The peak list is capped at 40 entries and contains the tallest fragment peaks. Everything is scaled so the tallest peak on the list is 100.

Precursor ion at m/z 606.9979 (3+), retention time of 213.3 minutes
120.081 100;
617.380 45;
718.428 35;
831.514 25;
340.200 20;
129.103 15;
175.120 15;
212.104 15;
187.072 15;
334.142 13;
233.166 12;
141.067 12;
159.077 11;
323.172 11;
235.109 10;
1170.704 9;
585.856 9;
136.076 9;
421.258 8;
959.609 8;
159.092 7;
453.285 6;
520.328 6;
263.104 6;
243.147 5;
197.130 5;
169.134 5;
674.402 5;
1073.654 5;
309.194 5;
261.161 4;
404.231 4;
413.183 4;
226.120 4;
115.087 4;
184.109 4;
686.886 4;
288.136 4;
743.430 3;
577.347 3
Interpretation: ADFLSDPNKITPVFVR - high, 99%
Precursor error: +2.4 ppm | Bonds covered: 12 of 15 | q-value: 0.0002 | Observed mass: 1817.972 Da | Order not fixed by the main ion series: A1-D2, S5-D6, F14-V15
Fragment assignments: 120.081 = imm F, 159.077 = a2, 169.134 = internal PV-28, 175.120 = y1, 184.109 = internal PN-28, 187.072 = b2, 197.130 = internal PV, 212.104 = internal PN, 233.166 = internal FL-28, 235.109 = internal DF-28, 243.147 = internal NK, 261.161 = internal FL, 263.104 = internal DF, 309.194 = y5^2, 334.142 = b3, 340.200 = internal PNK, 404.231 = y3-17, 421.258 = y3, 453.285 = internal PNKI, 520.328 = y4, 577.347 = y10-17^2, 585.856 = y10^2, 617.380 = y5, 686.886 = y12^2, 718.428 = y6, 743.430 = y13^2, 831.514 = y7, 959.609 = y8, 1073.654 = y9, 1170.704 = y10

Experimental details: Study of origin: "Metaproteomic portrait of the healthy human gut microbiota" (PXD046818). Sample conditions: organism: human gut metagenome; material: feces; clinical group: healthy. The digestion used trypsin. Mass spectrometer orbitrap, fragmentation HCD.